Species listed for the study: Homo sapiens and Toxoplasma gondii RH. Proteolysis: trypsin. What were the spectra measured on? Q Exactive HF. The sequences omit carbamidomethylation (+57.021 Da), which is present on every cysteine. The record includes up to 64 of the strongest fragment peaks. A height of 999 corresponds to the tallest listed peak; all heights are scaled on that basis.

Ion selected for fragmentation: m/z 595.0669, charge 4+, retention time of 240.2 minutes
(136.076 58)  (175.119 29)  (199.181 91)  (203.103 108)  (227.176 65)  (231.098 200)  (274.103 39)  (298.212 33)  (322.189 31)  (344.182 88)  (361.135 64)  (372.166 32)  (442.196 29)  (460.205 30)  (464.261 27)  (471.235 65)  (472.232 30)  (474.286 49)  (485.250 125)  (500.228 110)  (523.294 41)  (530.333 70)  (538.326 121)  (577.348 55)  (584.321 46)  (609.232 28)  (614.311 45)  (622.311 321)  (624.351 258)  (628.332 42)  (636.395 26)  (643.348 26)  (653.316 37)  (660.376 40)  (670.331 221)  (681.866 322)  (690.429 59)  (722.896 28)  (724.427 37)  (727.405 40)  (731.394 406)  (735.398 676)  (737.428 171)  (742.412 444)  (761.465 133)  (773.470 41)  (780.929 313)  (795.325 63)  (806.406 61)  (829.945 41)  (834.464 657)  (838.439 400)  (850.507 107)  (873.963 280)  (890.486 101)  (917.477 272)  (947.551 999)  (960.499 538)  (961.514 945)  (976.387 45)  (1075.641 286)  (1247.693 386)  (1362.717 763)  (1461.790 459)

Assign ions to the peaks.
175.119 y1 +R | 322.189 y2 +F | 485.250 y3 +Y | 622.311 y4 +H | 735.398 y5 +L | 834.464 y6 +V | 947.551 y7 +L | 1075.641 y8 +K | 538.326 y8 2+ | 1247.693 y10 +GD | 624.351 y10 2+ | 1362.717 y11 +D | 681.866 y11 2+ | 1461.790 y12 +V | 731.394 y12 2+ | 780.929 y13 2+ +V | 838.439 y14 2+ +D | 873.963 y15 2+ +A | 917.477 y16 2+ +S | 231.098 b2 +TE | 344.182 b3 +L | 203.103 a2 | 199.181 internal-LL-CO | 227.176 internal-LL | 274.103 internal-SAD | 361.135 internal-SSAD | 136.076 imm(Y)

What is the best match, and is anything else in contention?
1. TELLSSADVVDGDKLVLHYFR (99%)

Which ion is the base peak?
m/z 947.551: y7, the last 7 residues (LVLHYFR), charge 1+.

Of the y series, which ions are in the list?
y1, y2, y3, y4, y5, y6, y7, y8, y10, y11, y12, y13, y14, y15 and y16.

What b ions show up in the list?
b2 and b3.

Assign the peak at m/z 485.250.
The m/z 485.250 peak is y3, meaning the last 3 residues (YFR), charge 1+.